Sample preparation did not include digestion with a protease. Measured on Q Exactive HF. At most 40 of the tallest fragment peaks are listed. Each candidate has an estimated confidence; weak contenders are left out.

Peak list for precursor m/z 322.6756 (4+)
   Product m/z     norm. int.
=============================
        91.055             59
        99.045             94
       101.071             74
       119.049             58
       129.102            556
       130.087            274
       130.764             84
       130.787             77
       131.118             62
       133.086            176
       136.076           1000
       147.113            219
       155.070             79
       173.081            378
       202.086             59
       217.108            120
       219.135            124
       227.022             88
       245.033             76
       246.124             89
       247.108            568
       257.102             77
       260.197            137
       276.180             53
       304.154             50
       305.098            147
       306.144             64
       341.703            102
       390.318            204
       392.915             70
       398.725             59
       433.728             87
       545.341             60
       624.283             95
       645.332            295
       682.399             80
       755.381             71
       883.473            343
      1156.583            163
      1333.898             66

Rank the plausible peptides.
IQYSNHRELK (0.99)

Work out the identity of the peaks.
imm Q	101.071
y1-H2O	129.102
y1-NH3	130.087
imm Y	136.076
y1	147.113
y2	260.197
y5++	341.703
y6++	398.725
y7-NH3++	433.728
y4	545.341
y5	682.399
y7	883.473
y9-H2O	1156.583